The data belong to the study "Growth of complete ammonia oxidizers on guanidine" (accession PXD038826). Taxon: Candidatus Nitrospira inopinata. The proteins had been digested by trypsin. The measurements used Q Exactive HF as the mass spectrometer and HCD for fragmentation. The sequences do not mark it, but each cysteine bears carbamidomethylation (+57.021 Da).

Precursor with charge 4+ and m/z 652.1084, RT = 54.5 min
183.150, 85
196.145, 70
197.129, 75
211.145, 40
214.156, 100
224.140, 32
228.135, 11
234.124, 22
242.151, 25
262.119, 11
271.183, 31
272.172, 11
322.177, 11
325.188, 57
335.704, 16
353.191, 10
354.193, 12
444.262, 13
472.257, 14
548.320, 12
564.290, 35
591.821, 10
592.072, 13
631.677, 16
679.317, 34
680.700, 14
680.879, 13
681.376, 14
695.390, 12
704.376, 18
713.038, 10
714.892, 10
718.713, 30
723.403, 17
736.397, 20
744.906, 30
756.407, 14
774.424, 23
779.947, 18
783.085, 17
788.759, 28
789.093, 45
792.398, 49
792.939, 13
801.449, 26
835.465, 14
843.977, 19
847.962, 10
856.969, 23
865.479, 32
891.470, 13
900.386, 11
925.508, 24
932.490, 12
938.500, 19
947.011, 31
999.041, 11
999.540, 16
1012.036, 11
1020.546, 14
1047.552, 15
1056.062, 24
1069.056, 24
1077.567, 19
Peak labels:
ion	m/z
y_2 +PR	272.172
y_4++ +IR	271.183
y_5++ +E	335.704
y_5+++	224.140
y_10++	680.879
y_11++ +Q	744.906
y_12++ +I	801.449
y_13++ +Q	865.479
y_14++ +Y	947.011
y_14+++	631.677
y_15++ +F	1020.546
y_15+++	680.700
y_16++ +N	1077.567
y_16+++	718.713
y_17+++ +L	756.407
y_18+++ +P	788.759
y_18++++	591.821
b_2 +QL	242.151
y_11-NH3++	736.397
y_12-NH3++	792.939
y_13-NH3++	856.969
y_14-NH3++	938.500
y_15-NH3++	1012.036
y_16-NH3++	1069.056
b_3-NH3	322.177
b_5-H2O	548.320
b_6-H2O	695.390
a_2	214.156
internal LP-CO	183.150
internal LP	211.145
internal LN	228.135
internal NF-CO	234.124
internal NF	262.119
internal PLN	325.188
internal PLNF	472.257
y_18++++ M+1	592.072
y_10++ M+1	681.376
y_18+++ M+1	789.093
Putative peptide: QLPLNFYQIQTK[+43.0058]FRDEIRPR
Confidence in the match: 0.85
Alternative assignments: -
Mods: carbamylation on K12
Molecular formula: C118H185N35O32
Share of listed intensity explained: 62%
Backbone bonds with an ion: 12 of 19
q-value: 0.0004
Protein: Proline--tRNA ligase (proS, A0A0S4KUS5)
Location: 127-146
Taxon: Candidatus Nitrospira
Observed mass: 2604.404 Da